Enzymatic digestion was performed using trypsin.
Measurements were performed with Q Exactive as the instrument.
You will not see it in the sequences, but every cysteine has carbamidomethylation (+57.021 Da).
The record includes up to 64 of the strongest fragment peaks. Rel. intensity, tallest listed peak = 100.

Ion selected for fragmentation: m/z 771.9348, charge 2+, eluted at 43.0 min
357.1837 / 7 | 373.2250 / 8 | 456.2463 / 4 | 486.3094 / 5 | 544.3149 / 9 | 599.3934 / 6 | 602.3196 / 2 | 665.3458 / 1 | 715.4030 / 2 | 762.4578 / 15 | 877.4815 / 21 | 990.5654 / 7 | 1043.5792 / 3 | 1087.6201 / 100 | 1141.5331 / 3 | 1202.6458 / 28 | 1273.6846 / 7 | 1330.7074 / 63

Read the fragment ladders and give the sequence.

The precursor, m/z 771.9348 with charge state 2+, has neutral mass 1541.855 Da.

Series: y; read from: C-terminus; start: water plus a proton (19.018):
y(n) 373.2250: +354.2072 = an open gap
y(n) 486.3094: +113.0844 = L/I
y(n) 599.3934: +113.0840 = L/I
y(n) 762.4578: +163.0644 = Y
y(n) 877.4815: +115.0237 = D
y(n) 990.5654: +113.0839 = L/I
y(n) 1087.6201: +97.0547 = P
y(n) 1202.6458: +115.0257 = D
y(n) 1273.6846: +71.0388 = A
y(n) 1330.7074: +57.0228 = G
The whole peptide (MH+) lies 212.15 above the last y ion, matching maybe L/I + V; order not shown

From these steps alone: <212.15>GADPLDYLL<354.2072>. L is written for L/I.

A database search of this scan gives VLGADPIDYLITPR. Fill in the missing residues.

The gap of 212.15 is VL, calculated 212.152.
The gap of 354.2072 is TPR, calculated 354.202.
The whole peptide comes to 1541.845 Da, against 1541.855 measured.

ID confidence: almost certain
Peaks accounted for: {"y9": 1087.6201, "y12": 1330.7074, "y10": 1202.6458, "y7": 877.4815, "y6": 762.4578, "y9++": 544.3149, "y3": 373.2250, "y8": 990.5654, "y11": 1273.6846, "y5": 599.3934, "y4": 486.3094, "b5": 456.2463, "int. PIDYLI": 715.4030, "int. PIDYL": 602.3196}